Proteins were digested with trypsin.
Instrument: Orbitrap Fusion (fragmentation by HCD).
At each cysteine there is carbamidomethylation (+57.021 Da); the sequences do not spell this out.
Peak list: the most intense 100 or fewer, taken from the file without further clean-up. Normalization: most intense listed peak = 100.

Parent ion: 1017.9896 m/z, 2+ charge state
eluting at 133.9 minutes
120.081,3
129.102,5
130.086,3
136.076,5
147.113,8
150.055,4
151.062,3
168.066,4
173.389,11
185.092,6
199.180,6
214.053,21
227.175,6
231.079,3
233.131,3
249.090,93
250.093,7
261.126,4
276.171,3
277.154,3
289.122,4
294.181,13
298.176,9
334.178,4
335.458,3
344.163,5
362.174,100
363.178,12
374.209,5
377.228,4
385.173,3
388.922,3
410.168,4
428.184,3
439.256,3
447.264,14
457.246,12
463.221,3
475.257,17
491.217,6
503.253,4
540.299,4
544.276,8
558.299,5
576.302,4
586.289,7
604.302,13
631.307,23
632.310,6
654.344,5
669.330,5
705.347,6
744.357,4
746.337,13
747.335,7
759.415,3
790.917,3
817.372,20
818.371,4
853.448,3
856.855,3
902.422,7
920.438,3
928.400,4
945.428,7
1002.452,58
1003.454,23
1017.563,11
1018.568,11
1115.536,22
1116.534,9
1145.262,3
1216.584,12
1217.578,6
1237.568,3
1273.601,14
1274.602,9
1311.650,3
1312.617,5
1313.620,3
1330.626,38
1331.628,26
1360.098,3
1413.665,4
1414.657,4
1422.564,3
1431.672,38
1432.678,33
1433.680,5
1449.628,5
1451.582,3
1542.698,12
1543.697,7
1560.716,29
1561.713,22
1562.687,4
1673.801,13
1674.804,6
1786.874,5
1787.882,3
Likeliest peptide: TM[Oxidation]LLETGGTIGQADSSYFK (very high)
Mods: oxidation on M2; Formula: C88H139N21O32S; Calculated monoisotopic mass: 2033.9616 Da; Backbone bonds with an ion: 17 of 18; Order not shown by the fragments: T1-M2
Peak identities:
120.081 → imm F
129.102 → y1-18
130.086 → y1-17
136.076 → imm Y
147.113 → y1
185.092 → b2-64
199.180 → int(LL-28)
227.175 → int(LL)
231.079 → b2-18
233.131 → int(M[Oxidation]L-28)
249.090 → b2
250.093 → b2 M+1
261.126 → int(M[Oxidation]L)
276.171 → y2-18
277.154 → y2-17
294.181 → y2
298.176 → b3-64
334.178 → a3
344.163 → b3-18
362.174 → b3
363.178 → b3 M+1
374.209 → int(M[Oxidation]LL)
447.264 → a4
457.246 → y3
475.257 → b4
503.253 → int(M[Oxidation]LLE)
540.299 → b5-64
544.276 → y4
576.302 → a5
586.289 → b5-18
604.302 → b5
631.307 → y5
632.310 → y5 M+1
705.347 → b6
744.357 → b7-18
746.337 → y6
747.335 → y6 M+1
817.372 → y7
818.371 → y7 M+1
902.422 → b9-18
920.438 → b9
928.400 → y8-17
945.428 → y8
1002.452 → y9
1003.454 → y9 M+1
1115.536 → y10
1116.534 → y10 M+1
1216.584 → y11
1217.578 → y11 M+1
1273.601 → y12
1274.602 → y12 M+1
1312.617 → y13-18
1313.620 → y13-18 M+1
1330.626 → y13
1331.628 → y13 M+1
1413.665 → y14-18
1414.657 → y14-18 M+1
1431.672 → y14
1432.678 → y14 M+1
1433.680 → y14 M+2
1542.698 → y15-18
1543.697 → y15-18 M+1
1560.716 → y15
1561.713 → y15 M+1
1673.801 → y16
1674.804 → y16 M+1
1786.874 → y17
1787.882 → y17 M+1